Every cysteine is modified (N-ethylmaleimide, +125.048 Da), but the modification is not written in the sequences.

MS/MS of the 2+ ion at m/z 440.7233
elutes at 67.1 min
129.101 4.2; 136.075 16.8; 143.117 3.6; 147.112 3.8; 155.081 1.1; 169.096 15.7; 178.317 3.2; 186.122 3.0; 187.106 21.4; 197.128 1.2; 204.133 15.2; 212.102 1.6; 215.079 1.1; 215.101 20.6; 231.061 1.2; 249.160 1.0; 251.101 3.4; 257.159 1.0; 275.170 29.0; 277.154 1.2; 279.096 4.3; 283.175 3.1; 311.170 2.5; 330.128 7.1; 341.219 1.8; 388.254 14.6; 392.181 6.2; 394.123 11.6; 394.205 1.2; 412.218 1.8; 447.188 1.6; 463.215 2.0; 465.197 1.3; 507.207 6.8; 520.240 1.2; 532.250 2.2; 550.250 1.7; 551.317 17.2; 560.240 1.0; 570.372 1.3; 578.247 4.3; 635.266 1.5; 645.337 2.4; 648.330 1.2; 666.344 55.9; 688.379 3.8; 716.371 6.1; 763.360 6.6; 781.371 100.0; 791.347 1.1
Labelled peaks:
| m/z | ion |
|---|---|
| 781.371 | y7 |
| 666.344 | y6 |
| 275.170 | y3 |
| 187.106 | a2 |
| 215.101 | b2 |
| 551.317 | y5 |
| 136.075 | immonium Y |
| 204.133 | y2 |
| 388.254 | y4 |
| 394.123 | int DDY |
| 330.128 | b3 |
| 507.207 | int DDYL |
| 763.360 | y7-H2O |
| 392.181 | int DYL |
| 279.096 | int DY |
| 129.101 | y1-H2O |
| 147.112 | y1 |
| 251.101 | int DY-CO |
| 186.122 | y2-H2O |
| 463.215 | int DYLA |
| 277.154 | int YL |
| 648.330 | y6-H2O |
| 231.061 | int DD |
| 249.160 | int YL-CO |
| 257.159 | y3-H2O |
Proposed sequence: VDDYLAGK, probability 99%
Modifications: none; Calculated mass: 879.4338 Da; Precursor mass error: -2.0 ppm; Backbone bonds with an ion: 7 of 7; Stretches of unproven order: none

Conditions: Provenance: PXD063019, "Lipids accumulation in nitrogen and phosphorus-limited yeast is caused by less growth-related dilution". Species in the dataset: Yarrowia lipolytica and Rhodotorula toruloides. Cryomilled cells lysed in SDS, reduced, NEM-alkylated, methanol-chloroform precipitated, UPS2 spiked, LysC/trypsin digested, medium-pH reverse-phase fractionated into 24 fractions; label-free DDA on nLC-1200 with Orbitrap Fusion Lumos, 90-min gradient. Recorded for this sample: strain: IFO0880; material: cells; method: label-free data-dependent acquisition, Orbitrap Fusion Lumos. The sample was digested using trypsin. Peptides were fragmented with HCD.